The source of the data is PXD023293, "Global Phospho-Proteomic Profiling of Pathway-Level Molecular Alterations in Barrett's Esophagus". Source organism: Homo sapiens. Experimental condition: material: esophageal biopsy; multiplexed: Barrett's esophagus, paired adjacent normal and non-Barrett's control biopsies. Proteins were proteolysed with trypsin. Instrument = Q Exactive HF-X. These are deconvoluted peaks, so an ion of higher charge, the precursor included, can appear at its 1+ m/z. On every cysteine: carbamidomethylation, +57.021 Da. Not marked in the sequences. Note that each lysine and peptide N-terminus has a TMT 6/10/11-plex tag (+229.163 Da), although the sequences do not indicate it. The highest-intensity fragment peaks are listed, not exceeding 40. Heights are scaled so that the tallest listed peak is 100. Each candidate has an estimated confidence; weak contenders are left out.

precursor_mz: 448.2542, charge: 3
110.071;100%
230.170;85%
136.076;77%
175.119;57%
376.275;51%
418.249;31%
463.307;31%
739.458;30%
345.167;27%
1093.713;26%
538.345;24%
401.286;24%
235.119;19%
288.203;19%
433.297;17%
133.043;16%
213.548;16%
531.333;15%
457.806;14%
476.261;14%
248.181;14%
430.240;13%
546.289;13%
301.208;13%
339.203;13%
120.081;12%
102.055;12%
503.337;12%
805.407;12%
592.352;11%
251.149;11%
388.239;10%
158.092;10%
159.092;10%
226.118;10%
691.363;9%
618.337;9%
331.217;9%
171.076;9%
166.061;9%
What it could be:
#1 TSICNHLLR [almost certain, 99%]
PTMs: only the fixed ones
Calculated monoisotopic mass: 1341.7390 Da
Precursor error: +1.3 ppm
Cleavages seen: 8 of 8
Source protein: Nucleolus and neural progenitor protein (NEPRO, Q6NW34)
Residues: 422-430
Organism: Homo sapiens
Residues the ladder does not order: none
Assigned peaks: 110.071 -> imm H; 133.043 -> imm C(cam); 158.092 -> y1-NH3; 175.119 -> y1; 230.170 -> intact tag; 288.203 -> y2; 331.217 -> b1; 401.286 -> y3; 418.249 -> b2; 503.337 -> a3; 531.333 -> b3; 538.345 -> y4; 691.363 -> b4; 805.407 -> b5